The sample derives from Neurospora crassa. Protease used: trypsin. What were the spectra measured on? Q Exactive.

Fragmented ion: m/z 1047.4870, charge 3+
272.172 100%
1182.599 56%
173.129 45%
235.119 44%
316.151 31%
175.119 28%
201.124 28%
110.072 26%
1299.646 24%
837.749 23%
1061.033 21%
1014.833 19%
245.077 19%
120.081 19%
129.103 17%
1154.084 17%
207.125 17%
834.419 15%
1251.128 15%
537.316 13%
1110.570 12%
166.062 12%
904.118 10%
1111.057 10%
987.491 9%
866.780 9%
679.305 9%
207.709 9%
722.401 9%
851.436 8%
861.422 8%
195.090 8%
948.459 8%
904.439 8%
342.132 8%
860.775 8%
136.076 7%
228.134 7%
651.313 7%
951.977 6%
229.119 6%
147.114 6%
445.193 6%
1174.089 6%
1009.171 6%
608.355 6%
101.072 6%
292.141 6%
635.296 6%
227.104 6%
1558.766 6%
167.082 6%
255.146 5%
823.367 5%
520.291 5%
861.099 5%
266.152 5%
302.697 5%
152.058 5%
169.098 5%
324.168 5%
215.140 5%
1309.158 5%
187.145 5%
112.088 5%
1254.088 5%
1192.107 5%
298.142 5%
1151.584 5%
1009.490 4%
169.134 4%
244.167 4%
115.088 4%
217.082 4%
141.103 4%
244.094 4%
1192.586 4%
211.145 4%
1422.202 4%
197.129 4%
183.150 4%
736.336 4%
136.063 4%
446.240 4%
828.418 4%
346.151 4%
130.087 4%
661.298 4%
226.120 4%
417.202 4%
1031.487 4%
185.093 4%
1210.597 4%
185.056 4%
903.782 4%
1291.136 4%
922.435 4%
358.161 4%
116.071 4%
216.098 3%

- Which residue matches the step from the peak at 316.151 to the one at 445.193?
  Difference 129.042, in line with glutamate (E) (residue mass 129.043).

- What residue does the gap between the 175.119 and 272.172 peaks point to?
  The peaks are 97.053 apart, matching proline (P) with residue mass 97.053.

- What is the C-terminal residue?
  R, arginine.

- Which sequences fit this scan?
  SLDEPHGSVFASTRPYFSNVENAPVS[Phospho]PR
P(correct): 0.99
Alternative assignments: none found

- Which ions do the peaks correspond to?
  y1 +R = 175.119 | y2 +P = 272.172 | y5 +PVS[Phospho] = 635.296 | b2 +SL = 201.124 | b3 +D = 316.151 | b4 +E = 445.193 | b6 +PH = 679.305 | b7 +G = 736.336 | b8 +S = 823.367 | b9 +V = 922.435 | y2-NH3 = 255.146 | y5-H3PO4 = 537.316 | y6-H3PO4 = 608.355 | y7-H3PO4 = 722.401 | y8-H3PO4 = 851.436 | y11-H3PO4 = 1151.584 | y14-H3PO4 = 1558.766 | y16-H2O^2 = 948.459 | y17-H3PO4^2 = 951.977 | y18-H3PO4^2 = 987.491 | y19-H3PO4^2 = 1061.033 | y20-H3PO4^2 = 1110.570 | y21-H3PO4^2 = 1154.084 | y22-H3PO4^2 = 1182.599 | y23-H3PO4^2 = 1251.128 | y24-H3PO4^2 = 1299.646 | b3-H2O = 298.142 | b6-H2O = 661.298 | a2 = 173.129 | a4 = 417.202 | a6 = 651.313 | precursor-H3PO4^3 = 1014.833 | internal AP-CO = 141.103 | internal AP = 169.098 | internal PV-CO = 169.134 | internal HG = 195.090 | internal PV = 197.129 | internal PH-CO = 207.125 | internal EN-CO = 216.098 | internal DE-CO = 217.082 | internal EP = 227.104 | internal LD = 229.119 | internal PH = 235.119 | internal EN = 244.094 | internal DE = 245.077 | internal PHG = 292.141 | internal DEP = 342.132 | internal LDE = 358.161 | H immonium = 110.072 | R-NH3 immonium = 112.088 | F immonium = 120.081 | Y immonium = 136.076

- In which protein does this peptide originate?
  HSF-type DNA-binding domain-containing protein (hsf-2, Q7RV23), residues 355 to 382.

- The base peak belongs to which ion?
  At m/z 272.172 the ion is y2, which denotes the last 2 residues (PR), charge 1+.